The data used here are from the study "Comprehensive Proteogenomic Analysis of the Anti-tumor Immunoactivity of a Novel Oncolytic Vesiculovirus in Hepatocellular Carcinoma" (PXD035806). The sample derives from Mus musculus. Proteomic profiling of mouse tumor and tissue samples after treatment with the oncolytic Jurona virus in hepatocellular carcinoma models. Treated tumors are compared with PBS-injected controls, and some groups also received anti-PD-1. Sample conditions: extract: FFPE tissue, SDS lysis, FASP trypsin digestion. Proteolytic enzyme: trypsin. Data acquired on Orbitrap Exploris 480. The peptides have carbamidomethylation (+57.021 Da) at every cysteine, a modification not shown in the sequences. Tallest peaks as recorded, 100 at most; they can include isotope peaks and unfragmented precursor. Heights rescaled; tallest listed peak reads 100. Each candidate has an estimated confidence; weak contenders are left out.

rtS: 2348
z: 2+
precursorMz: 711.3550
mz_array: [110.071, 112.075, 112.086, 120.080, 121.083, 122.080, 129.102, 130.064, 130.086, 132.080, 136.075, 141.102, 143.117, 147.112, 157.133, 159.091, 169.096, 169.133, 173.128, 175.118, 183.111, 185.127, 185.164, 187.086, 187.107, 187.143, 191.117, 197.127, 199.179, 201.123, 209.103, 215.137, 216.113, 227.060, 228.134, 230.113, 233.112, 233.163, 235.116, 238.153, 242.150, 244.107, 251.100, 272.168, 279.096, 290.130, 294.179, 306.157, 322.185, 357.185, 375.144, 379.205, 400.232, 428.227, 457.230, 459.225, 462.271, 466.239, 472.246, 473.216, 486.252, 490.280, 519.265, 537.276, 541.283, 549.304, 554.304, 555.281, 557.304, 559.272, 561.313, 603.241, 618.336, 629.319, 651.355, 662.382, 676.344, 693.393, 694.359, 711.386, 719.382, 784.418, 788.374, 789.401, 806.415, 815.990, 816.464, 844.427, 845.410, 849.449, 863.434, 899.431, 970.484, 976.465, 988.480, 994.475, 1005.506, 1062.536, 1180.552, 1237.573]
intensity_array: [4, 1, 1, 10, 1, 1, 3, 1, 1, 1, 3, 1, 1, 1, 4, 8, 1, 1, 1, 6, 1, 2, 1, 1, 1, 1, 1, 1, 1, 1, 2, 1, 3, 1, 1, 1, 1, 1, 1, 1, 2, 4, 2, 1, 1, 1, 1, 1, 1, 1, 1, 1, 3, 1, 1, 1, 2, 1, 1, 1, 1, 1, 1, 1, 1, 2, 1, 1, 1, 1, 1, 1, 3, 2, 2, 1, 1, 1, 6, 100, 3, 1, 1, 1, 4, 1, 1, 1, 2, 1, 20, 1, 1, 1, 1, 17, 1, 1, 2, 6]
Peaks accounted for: 175.118 y1 +R; 306.157 y2 +M; 490.280 y4 +AL; 561.313 y5 +A; 618.336 y6 +G; 719.382 y7 +T; 806.415 y8 +S; 863.434 y9 +G; 994.475 y10 +M; 1180.552 y11 +W; 1237.573 y12 +G; 185.127 b2 +AL; 242.150 b3 +G; 428.227 b4 +W; 976.465 y10-H2O; 157.133 a2; 400.232 a4; 216.113 internal GW-CO; 230.113 internal TGA; 244.107 internal GW; 375.144 internal GWM; 112.086 imm(R-NH3); 159.091 imm(W)
Rank 1: ALGWMGSTGAALMR
Reliability: 99%
Modifications: none
Molecular formula: C61H100N18O17S2
Error: -0.1 ppm
Backbone bonds with an ion: 11 of 13
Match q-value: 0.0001
Order not shown by the fragments: A1-L2, A11-L12